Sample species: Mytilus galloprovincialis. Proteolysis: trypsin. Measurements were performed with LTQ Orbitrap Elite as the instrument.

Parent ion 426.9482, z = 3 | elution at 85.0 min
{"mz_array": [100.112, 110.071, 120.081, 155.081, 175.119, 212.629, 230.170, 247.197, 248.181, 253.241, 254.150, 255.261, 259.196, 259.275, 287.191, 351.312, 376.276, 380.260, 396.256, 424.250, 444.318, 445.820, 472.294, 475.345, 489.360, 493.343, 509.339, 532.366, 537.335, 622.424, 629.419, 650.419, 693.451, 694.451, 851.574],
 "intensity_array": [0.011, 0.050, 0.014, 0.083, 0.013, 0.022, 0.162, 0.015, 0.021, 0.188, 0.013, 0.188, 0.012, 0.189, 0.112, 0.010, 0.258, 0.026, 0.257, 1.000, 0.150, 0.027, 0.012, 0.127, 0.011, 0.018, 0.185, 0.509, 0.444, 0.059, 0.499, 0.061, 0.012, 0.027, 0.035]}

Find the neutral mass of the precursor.
1277.823 Da, from (m/z − 1.00728) × 3.

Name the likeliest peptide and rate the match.
1) [+229.1629]-GHLIPGVK[+229.1629] | 0.99

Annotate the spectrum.
110.07 Imm-H | 155.08 internal PG | 212.63 b2++ | 230.17 cleaved tag | 254.15 internal PGV | 259.20 a1 | 287.19 b1 | 376.28 y1 | 396.26 a2 | 424.25 b2 | 475.35 y2 | 509.34 a3 | 532.37 y3 | 537.34 b3 | 622.42 a4 | 629.42 y4 | 650.42 b4

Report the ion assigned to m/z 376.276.
The signal at m/z 376.276 corresponds to y1, namely the last residue (K), charge 1+.

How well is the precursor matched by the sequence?
A theoretical m/z of 426.9481 puts the error at +0.2 ppm.

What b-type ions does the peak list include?
b1, b2, b3 and b4.